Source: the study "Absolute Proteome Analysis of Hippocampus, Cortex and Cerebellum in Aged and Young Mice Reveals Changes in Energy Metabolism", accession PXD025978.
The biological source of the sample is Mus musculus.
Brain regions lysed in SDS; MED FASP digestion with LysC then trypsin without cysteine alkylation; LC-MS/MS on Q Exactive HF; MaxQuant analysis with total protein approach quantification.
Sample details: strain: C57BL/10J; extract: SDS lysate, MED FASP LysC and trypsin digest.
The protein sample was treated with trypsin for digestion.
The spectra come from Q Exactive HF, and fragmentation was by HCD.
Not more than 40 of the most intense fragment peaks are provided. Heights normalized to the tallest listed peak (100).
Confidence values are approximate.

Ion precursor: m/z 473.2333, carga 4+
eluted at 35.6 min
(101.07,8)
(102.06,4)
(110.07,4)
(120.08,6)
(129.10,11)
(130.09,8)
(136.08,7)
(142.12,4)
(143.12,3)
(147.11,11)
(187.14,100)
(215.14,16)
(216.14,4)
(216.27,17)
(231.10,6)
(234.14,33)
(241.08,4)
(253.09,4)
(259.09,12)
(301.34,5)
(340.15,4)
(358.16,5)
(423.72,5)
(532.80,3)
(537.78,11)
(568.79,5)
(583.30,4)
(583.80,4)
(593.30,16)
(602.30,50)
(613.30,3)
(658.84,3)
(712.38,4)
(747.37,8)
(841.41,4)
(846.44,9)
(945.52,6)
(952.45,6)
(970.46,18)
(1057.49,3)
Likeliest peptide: TPPHVVNTMPHTSAMNR (prob. 45%); alternatively QATTVEGMVSPEDPTLSK (prob. 10%)
Observed mass: 1888.904 Da
Fragment assignments for the first candidate:
846.44,b8
423.72,b8++
537.78,b10++
1057.49,b10-NH3
110.07,imm. H